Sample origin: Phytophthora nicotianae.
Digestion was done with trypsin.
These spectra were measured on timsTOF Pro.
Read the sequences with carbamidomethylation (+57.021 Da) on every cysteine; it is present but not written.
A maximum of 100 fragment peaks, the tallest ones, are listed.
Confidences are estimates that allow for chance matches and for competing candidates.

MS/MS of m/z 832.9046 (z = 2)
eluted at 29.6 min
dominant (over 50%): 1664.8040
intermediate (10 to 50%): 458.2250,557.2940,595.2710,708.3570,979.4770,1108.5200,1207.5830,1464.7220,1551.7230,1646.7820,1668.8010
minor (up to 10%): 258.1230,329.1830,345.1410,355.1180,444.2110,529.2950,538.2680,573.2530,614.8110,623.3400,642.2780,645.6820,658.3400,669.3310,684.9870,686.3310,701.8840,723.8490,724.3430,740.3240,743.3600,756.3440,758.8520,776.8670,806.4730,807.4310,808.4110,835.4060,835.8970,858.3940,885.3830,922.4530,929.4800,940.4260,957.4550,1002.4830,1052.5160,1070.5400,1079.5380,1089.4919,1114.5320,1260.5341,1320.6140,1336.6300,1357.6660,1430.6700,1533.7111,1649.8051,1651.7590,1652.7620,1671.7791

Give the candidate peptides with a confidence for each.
{"ISQEVEGDVLGDEFK": 0.99}

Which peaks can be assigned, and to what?
- 329.1830: b3
- 345.1410: SQE internal
- 444.2110: SQEV internal
- 458.2250: b4
- 557.2940: b5
- 595.2710: y5
- 658.3400: a6
- 686.3310: b6
- 708.3570: y6
- 723.8490: y13-H2O++
- 743.3600: b7
- 807.4310: y7
- 858.3940: b8
- 922.4530: y8
- 940.4260: b9-NH3
- 957.4550: b9
- 979.4770: y9
- 1070.5400: b10
- 1108.5200: y10
- 1207.5830: y11
- 1336.6300: y12
- 1533.7111: y14-H2O
- 1551.7230: y14
- 1664.8040: p

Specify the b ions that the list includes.
b3, b4, b5, b6, b7, b8, b9 and b10.